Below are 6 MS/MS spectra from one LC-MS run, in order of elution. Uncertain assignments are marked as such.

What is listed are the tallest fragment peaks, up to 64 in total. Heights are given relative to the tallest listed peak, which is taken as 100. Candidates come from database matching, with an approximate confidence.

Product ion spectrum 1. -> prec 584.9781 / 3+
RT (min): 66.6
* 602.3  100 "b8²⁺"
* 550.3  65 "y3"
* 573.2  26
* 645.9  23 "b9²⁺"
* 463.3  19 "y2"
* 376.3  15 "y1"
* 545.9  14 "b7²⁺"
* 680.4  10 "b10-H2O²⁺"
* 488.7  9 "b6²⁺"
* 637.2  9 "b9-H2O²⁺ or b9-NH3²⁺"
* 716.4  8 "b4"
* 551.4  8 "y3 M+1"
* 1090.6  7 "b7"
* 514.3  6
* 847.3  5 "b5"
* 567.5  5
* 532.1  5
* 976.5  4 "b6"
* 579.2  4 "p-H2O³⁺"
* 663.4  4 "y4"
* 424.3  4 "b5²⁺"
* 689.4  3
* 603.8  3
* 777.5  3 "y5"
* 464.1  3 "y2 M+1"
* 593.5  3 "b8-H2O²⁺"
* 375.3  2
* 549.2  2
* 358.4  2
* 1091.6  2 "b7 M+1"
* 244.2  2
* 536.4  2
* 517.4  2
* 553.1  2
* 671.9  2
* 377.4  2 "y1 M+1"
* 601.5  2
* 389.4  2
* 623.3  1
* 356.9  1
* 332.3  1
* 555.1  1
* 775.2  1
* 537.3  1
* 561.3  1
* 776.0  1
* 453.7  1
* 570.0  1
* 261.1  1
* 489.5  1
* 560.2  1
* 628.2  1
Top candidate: (tmt)-QTEQMENISSK(tmt) (confidence 0.99)
Formula: C67[13C]8H127N17[15N]2O26S
Calculated monoisotopic mass: 1751.9129 Da
Intensity explained: 79%
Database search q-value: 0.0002

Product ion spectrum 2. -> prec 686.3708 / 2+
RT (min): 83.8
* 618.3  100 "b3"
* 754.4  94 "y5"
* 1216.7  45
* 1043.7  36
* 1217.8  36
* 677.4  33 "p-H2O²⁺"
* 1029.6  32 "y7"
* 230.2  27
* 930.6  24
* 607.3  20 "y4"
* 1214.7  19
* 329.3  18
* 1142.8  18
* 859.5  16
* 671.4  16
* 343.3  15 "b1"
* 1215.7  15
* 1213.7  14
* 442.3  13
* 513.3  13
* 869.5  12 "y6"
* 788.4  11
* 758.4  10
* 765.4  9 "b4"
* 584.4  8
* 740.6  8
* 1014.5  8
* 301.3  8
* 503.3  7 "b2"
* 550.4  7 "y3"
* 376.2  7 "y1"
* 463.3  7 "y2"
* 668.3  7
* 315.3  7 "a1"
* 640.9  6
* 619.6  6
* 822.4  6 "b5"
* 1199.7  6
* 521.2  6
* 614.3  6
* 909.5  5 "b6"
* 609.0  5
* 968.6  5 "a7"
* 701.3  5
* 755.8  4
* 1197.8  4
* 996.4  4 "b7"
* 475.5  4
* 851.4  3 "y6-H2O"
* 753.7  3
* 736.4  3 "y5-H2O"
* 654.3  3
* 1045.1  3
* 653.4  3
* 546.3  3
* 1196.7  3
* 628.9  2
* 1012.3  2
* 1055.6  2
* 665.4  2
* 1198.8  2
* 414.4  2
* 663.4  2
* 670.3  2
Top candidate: (tmt)-LC(cam)DFGSSK(tmt) (confidence 0.99)
Formula: C54[13C]8H100N12[15N]2O18S
Calculated monoisotopic mass: 1370.7270 Da
Intensity explained: 45%
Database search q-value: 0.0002

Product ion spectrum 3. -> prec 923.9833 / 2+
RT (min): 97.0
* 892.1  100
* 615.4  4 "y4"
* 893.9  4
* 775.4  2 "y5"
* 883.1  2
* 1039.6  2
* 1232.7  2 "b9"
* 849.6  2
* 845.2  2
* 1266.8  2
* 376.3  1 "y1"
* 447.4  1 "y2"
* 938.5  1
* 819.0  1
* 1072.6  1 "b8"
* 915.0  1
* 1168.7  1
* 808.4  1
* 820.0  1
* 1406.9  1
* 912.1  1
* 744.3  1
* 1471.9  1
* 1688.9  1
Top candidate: (tmt)-FGM(ox)GGLTYC(cam)PAAK(tmt) (confidence 0.90)
Formula: C77[13C]8H133N17[15N]2O22S2
Calculated monoisotopic mass: 1845.9523 Da
Intensity explained: 9%
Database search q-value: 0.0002

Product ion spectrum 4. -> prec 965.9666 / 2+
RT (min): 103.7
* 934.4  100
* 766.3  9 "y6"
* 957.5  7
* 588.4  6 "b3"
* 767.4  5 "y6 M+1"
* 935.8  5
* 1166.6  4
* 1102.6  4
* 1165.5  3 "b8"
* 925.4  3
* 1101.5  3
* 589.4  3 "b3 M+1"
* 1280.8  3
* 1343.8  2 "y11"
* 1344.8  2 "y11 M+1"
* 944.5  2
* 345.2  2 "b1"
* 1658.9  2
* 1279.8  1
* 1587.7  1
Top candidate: (tmt)-DQDM(ox)TTLDSLYEVR (confidence 0.60)

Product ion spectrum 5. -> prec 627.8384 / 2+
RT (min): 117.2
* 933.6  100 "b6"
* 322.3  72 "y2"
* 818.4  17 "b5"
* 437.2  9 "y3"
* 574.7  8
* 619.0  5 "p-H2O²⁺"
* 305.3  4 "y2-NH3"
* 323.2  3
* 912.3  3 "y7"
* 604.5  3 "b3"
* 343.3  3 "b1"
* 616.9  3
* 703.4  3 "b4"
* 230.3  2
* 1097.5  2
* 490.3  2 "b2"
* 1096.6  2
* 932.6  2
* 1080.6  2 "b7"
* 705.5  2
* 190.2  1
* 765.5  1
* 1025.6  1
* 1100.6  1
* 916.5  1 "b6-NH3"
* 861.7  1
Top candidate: (tmt)-LFNVDDFR (confidence 0.99)
Formula: C55[13C]4H88N13[15N]O16
Calculated monoisotopic mass: 1253.6607 Da
Intensity explained: 88%
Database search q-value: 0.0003

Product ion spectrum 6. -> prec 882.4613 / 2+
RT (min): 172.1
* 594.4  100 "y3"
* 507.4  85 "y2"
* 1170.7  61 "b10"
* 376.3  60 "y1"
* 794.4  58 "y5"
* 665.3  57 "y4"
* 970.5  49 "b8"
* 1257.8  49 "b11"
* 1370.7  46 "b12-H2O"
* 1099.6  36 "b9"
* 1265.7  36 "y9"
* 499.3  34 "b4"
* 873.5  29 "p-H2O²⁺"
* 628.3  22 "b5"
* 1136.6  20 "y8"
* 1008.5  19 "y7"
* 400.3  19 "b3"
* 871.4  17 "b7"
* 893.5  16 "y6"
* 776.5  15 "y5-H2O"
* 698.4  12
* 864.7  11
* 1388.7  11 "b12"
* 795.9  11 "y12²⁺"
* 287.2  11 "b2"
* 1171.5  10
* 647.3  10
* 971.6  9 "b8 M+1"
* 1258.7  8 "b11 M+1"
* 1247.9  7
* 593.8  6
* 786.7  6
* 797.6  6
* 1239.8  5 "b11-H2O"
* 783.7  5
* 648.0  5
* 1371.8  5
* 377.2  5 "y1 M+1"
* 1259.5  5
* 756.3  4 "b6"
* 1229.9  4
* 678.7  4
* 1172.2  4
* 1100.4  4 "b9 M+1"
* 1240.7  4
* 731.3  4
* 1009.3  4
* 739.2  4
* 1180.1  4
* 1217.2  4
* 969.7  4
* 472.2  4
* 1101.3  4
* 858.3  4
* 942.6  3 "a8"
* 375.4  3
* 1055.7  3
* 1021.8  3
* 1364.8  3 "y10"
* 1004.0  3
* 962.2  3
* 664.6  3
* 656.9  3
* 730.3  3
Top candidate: (ac)-MLLVEQDVEASMK(tmt) (confidence 0.99)
Formula: C73[13C]4H131N16[15N]O25S2
Calculated monoisotopic mass: 1762.9048 Da
Intensity explained: 85%
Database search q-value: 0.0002

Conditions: Material from Paratrimastix pyriformis was analysed. The sample: material: cells; tmt channels: differential centrifugation subcellular fractions (LOPIT). For digestion, trypsin was used. Instrument = Orbitrap Fusion; fragmentation = CID. The fragment scans are low resolution (about ±0.5 m/z).